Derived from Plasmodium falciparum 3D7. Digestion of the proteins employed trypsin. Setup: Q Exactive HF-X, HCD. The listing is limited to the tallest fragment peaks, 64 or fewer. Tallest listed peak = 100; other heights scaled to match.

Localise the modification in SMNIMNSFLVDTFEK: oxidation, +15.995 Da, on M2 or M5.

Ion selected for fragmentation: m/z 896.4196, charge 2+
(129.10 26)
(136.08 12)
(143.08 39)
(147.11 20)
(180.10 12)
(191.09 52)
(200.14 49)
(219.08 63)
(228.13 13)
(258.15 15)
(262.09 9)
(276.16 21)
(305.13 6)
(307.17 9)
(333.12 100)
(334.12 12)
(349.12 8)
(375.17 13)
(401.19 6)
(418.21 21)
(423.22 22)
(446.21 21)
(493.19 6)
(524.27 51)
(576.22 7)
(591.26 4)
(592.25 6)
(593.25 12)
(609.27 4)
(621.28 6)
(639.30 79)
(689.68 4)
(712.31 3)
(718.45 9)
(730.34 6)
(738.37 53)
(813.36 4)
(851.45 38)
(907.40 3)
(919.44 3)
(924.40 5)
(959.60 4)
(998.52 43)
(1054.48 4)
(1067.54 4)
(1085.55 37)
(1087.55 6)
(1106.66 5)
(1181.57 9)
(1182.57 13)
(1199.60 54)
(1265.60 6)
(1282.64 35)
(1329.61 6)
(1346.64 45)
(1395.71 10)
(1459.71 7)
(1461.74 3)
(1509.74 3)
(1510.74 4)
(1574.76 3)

Ion(s) b2+ at 219.08, b3+ at 333.12 and y11+ at 1346.64: match for M5, no match for M2. Site: M5. Peptide: SMNIM(+15.99)NSFLVDTFEK.

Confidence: high
Fragment matches: 129.10 (y1-H2O+), 147.11 (y1+), 191.09 (a2+), 200.14 (int(NI-CO)), 219.08 (b2+), 228.13 (int(NI)), 258.15 (y2-H2O+), 262.09 (int(M(+15.99)N)), 276.16 (y2+), 305.13 (a3+), 333.12 (b3+), 349.12 (int(M(+15.99)NS)), 375.17 (int(NIM(+15.99))), 418.21 (a4+), 423.22 (y3+), 446.21 (b4+), 493.19 (int(DTFE)), 524.27 (y4+), 576.22 (b5-NH3+), 593.25 (b5+), 639.30 (y5+), 738.37 (y6+), 851.45 (y7+), 998.52 (y8+), 1054.48 (b9+), 1067.54 (y9-H2O+), 1085.55 (y9+), 1182.57 (y10-NH3+), 1199.60 (y10+), 1282.64 (y11-CH4SO+), 1329.61 (y11-NH3+), 1346.64 (y11+), 1459.71 (y12+)